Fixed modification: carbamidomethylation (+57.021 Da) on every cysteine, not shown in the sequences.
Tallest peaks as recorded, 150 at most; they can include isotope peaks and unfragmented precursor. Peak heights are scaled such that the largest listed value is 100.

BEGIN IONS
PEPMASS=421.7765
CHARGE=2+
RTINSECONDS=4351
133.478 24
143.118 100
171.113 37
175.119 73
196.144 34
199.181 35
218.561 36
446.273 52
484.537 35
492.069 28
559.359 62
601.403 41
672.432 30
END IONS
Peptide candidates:
  GLLLTGLR, 99%
PTMs: none
Formula: C38H71N11O10
Calculated monoisotopic mass: 841.5385 Da
Share of listed intensity explained: 60%
Protein: High frequency lysogenization protein HflD homolog (hflD, B4EVG1)
Stretches of unproven order: G1-L2, T5-L7
Ion assignments: [(175.119, "y1"), (446.273, "y4"), (559.359, "y5"), (672.432, "y6"), (171.113, "b2"), (143.118, "a2")]

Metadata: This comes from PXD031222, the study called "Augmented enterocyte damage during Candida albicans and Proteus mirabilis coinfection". The study's record names Candida albicans and Proteus mirabilis HI4320. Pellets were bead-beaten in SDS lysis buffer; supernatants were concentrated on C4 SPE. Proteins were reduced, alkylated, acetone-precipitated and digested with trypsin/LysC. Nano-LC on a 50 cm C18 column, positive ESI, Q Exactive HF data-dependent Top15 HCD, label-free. Sample conditions: strain: HI4320; medium: KBM cell culture medium; treatment: none (unconditioned medium); time: 5 h. The protease used was trypsin. The instrument in this experiment was Q Exactive HF.